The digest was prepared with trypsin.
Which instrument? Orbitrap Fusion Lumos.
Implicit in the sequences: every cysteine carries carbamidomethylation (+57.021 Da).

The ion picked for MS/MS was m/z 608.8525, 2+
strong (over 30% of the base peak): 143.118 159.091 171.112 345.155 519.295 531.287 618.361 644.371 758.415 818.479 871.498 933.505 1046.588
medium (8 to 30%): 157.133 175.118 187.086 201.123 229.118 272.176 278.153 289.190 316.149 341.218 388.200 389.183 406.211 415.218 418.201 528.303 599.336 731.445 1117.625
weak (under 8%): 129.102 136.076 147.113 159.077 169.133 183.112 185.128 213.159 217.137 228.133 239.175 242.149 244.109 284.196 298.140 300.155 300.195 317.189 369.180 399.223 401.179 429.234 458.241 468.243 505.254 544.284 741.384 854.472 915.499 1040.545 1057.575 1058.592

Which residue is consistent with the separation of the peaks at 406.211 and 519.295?
The observed gap, 113.084, agrees with the residue mass of leucine or isoleucine (L/I), 113.084.

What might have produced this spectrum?
VALDSLVLQMK, probability 0.99

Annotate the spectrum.
y_1 147.11
y_2 278.15
y_3 406.21
y_4 519.30
y_5 618.36
y_6 731.45
y_7 818.48
y_8 933.51
y_9 1046.59
y_10 1117.63
b_2 171.11
b_3 284.20
b_4 399.22
b_6 599.34
y_1-H2O 129.10
y_3-H2O 388.20
y_3-NH3 389.18
y_8-H2O 915.50
b_5-H2O 468.24
a_2 143.12
int AL-CO 157.13
int SL-H2O 183.11
int AL 185.13
int SL 201.12
int LV 213.16
int LD 229.12
int LQ 242.15
int LDS-H2O 298.14
int ALD 300.16
int LDS 316.15
int VLQ 341.22
int DSLV 415.22
int LDSL 429.23

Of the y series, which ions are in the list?
y1, y2, y3, y4, y5, y6, y7, y8, y9 and y10.